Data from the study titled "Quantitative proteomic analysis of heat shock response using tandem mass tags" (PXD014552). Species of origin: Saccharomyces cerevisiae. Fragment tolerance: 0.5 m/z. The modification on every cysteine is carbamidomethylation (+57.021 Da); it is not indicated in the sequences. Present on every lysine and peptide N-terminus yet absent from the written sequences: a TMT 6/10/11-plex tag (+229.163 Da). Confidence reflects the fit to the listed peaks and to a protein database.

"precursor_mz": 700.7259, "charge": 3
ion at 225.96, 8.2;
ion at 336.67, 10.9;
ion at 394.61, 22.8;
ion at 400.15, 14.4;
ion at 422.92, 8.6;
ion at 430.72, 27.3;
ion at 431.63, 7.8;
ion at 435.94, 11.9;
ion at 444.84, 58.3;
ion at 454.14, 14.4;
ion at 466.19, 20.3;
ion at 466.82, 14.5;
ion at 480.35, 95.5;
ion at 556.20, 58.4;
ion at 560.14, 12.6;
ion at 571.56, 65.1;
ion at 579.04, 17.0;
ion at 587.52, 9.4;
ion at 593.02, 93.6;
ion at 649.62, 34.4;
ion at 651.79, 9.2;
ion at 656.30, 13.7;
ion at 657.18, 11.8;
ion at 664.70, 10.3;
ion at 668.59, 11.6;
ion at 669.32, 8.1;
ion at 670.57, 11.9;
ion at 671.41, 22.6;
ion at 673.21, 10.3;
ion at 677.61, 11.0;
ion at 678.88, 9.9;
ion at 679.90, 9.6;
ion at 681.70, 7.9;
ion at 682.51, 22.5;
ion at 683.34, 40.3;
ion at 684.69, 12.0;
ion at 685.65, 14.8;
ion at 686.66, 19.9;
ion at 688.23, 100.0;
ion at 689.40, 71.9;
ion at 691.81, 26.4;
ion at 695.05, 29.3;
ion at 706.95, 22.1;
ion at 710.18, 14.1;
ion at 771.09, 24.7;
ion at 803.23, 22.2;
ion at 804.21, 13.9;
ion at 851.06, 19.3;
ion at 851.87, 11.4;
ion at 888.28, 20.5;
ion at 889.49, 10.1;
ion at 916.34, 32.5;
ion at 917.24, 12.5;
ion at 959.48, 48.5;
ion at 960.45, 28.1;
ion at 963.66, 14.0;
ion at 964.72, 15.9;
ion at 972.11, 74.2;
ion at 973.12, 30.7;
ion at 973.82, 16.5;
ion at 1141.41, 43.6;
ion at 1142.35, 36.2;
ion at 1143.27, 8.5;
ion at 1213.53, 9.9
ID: KISTAPQLDQCPQR (0.99)
Modifications: only the fixed ones
Explained intensity: 51%
Cleavages seen: 8 of 13
Source protein: Small ribosomal subunit protein uS12m (MRPS12, P53732)
Protein's organism: Saccharomyces cerevisiae
Measured neutral mass: 2099.156 Da
Peak annotations:
400.15,y3
560.14,y4
688.23,y5
803.23,y6
916.34,y7
1141.41,y9
571.56,y9(2+)
444.84,b4(2+)
959.48,b5
480.35,b5(2+)
593.02,b7(2+)
649.62,b8(2+)
706.95,b9(2+)
771.09,b10(2+)
851.06,b11(2+)
963.66,b13(2+)
683.34,b2-NH3
804.21,y6 iso1
917.24,y7 iso1
960.45,b5 iso1
1142.35,y9 iso1